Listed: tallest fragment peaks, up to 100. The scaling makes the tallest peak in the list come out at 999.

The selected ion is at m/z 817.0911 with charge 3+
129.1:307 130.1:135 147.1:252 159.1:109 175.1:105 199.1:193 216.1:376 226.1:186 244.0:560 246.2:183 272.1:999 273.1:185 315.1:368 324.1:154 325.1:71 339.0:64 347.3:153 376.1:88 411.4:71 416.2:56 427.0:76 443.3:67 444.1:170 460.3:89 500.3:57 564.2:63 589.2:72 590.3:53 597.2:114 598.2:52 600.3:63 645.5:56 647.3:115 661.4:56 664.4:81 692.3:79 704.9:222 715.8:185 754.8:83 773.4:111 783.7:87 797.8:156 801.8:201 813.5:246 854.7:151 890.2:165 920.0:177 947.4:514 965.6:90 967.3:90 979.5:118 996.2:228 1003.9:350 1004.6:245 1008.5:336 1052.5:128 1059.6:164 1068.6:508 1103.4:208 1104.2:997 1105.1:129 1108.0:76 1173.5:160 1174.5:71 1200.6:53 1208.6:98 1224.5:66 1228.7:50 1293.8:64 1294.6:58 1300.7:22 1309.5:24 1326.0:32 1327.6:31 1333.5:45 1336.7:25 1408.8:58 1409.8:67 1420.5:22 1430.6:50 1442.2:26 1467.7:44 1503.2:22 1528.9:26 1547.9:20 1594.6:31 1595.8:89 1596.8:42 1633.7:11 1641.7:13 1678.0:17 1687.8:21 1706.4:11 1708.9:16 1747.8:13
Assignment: NEAELNALWDSKVKFDELSLK
Estimated confidence: high, 99%
PTMs: none | Calculated mass: 2448.2537 Da | Precursor mass error: -0.9 ppm | Intensity explained: 42% | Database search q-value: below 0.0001 | Order taken from the database: N1-E2, S11-V13, K14-D16, S19-L20
Peak assignments: {"129.1": "y1-18", "147.1": "y1", "159.1": "Imm-W", "216.1": "a2", "226.1": "b2-18", "244.0": "b2", "315.1": "b3", "347.3": "y3", "416.2": "a4", "443.3": "y4-17", "444.1": "b4", "460.3": "y4", "589.2": "y5", "647.3": "y11^2+", "704.9": "y12^2+", "797.8": "y13^2+", "854.7": "y14^2+", "890.2": "y15^2+", "947.4": "y16^2+", "979.5": "y8", "1003.9": "y17^2+", "1052.5": "b18^2+", "1068.6": "y18^2+", "1103.4": "y19^2+", "1293.8": "y11", "1408.8": "y12", "1594.6": "y13"}

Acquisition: Peptides were produced with trypsin as the protease. Acquired on Orbitrap Fusion with HCD. Fragment m/z values are accurate only to about 0.5.